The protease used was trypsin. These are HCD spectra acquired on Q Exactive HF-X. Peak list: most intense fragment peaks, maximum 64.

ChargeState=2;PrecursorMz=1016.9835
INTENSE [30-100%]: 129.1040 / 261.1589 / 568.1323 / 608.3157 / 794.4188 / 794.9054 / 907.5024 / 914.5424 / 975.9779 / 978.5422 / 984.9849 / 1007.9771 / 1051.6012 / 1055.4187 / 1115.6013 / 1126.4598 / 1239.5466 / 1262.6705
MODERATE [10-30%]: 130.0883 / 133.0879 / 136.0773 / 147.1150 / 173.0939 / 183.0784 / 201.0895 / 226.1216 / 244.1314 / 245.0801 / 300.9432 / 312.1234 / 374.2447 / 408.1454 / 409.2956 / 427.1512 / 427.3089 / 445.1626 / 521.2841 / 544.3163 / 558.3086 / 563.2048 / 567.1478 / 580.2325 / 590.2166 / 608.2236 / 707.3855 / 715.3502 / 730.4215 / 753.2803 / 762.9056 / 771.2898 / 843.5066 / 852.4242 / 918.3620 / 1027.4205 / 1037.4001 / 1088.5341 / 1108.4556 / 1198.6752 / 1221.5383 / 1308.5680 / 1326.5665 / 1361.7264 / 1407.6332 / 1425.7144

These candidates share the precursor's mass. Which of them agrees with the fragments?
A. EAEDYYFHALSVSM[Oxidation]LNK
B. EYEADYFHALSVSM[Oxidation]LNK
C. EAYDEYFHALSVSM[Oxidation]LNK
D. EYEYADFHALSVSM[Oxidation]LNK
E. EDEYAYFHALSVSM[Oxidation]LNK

A, which is EAEDYYFHALSVSM[Oxidation]LNK.

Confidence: high
Marked peaks: 147.1150 y1+, 261.1589 y2+, 374.2447 y3+, 521.2841 y4+, 608.3157 y5+, 707.3855 y6+, 794.4188 y7+, 907.5024 y8+, 978.5422 y9+, 1115.6013 y10+, 558.3086 y10++, 1262.6705 y11+, 794.9054 y13++, 852.4242 y14++, 201.0895 b2+, 445.1626 b4+, 608.2236 b5+, 771.2898 b6+, 918.3620 b7+, 1055.4187 b8+, 1126.4598 b9+, 1239.5466 b10+, 1326.5665 b11+, 129.1040 y1-H2O+, 130.0883 y1-NH3+, 244.1314 y2-NH3+, 544.3163 y5-CH4SO+, 730.4215 y7-CH4SO+, 843.5066 y8-CH4SO+, 914.5424 y9-CH4SO+, 1051.6012 y10-CH4SO+, 1198.6752 y11-CH4SO+, 762.9056 y13-CH4SO++, 183.0784 b2-H2O+, 312.1234 b3-H2O+, 427.1512 b4-H2O+, 590.2166 b5-H2O+, 753.2803 b6-H2O+, 1108.4556 b9-H2O+, 1221.5383 b10-H2O+, 1308.5680 b11-H2O+, 1407.6332 b12-H2O+, 173.0939 a2+, 580.2325 a5+, 984.9849 prec-CH4SO++, 1007.9771 prec-H2O++, 245.0801 ED internal, 408.1454 EDY internal, 136.0773 Imm-Y